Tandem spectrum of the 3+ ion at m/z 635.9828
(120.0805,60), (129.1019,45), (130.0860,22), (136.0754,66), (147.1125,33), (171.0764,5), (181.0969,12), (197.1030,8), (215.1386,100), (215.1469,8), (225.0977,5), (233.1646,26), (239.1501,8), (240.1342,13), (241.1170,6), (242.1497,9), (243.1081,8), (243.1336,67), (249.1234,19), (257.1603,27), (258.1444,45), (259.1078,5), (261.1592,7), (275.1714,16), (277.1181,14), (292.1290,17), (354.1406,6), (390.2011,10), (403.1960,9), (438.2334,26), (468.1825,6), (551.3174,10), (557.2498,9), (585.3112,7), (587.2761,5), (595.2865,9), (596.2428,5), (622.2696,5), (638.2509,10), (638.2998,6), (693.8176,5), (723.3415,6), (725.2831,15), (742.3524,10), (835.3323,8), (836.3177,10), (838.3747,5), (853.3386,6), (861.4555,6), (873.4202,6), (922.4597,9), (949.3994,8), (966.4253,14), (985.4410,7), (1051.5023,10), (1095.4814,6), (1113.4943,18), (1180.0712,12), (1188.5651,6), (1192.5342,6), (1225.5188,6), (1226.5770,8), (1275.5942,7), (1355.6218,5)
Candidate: IEFLQSHENQEIYQK
Posterior probability: 99%
Elemental formula: C85H128N22O28
Matched intensity: 73%
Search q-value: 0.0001
Observed mass: 1904.927 Da
Explained peaks: 120.08 (imm F); 129.10 (y1-18); 130.09 (y1-17); 136.08 (imm Y); 147.11 (y1); 197.10 (SH-28 internal); 215.14 (a2); 225.10 (SH internal); 233.16 (FL-28 internal); 242.15 (LQ internal); 243.11 (NQ internal); 243.13 (b2); 249.12 (EF-28 internal); 257.16 (y2-18); 258.14 (y2-17); 259.11 (EF-18 internal); 261.16 (FL internal); 275.17 (y2); 277.12 (EF internal); 292.13 (YQ internal); 354.14 (SHE internal); 390.20 (b3); 438.23 (y3); 468.18 (SHEN internal); 551.32 (y4); 638.30 (y10^2+); 693.82 (y11-17^2+); 922.46 (y7); 1051.50 (y8); 1188.57 (y9); 1226.58 (b10); 1275.59 (y10); 1355.62 (b11)

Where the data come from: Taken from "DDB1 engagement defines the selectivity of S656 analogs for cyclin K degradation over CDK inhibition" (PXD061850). The sample was prepared from Homo sapiens. The digesting enzyme was trypsin. Recorded with HCD fragmentation (instrument: Q Exactive HF).